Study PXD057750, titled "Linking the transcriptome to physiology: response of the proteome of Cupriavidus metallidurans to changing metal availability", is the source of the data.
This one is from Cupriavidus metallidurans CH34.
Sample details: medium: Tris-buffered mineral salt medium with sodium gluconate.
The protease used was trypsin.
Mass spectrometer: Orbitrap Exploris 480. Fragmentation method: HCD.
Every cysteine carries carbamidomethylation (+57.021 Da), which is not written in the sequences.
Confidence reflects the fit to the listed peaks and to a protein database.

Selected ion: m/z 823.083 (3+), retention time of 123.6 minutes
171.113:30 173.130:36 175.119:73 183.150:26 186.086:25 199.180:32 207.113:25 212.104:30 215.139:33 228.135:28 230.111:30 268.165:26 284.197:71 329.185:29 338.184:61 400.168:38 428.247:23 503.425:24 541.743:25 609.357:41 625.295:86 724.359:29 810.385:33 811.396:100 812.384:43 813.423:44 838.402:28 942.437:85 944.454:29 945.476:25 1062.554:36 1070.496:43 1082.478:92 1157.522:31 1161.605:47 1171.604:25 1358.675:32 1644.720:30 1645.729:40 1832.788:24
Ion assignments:
175.12,y1
338.18,y2
625.30,y5
724.36,y6
811.40,y7
942.44,y8
1070.50,y9
1157.52,y10
171.11,b2
284.20,b3
609.36,b6-NH3
215.14,int IT
228.14,int QV
329.19,int TQV
400.17,int PGMN
Call: GLIITQVVPGMNSSQMSVASEYR
Certainty: 90%
Chemical formula: C105H175N29O35S2
Intensity explained: 48%
Backbone bonds with an ion: 10 of 22
Protein: Branched-chain amino acid ABC transporter, periplasmic component (Rmet_5877, Q1LAU0)
Residues whose order the peaks leave open: G1-L2, I4-S13, A19-E21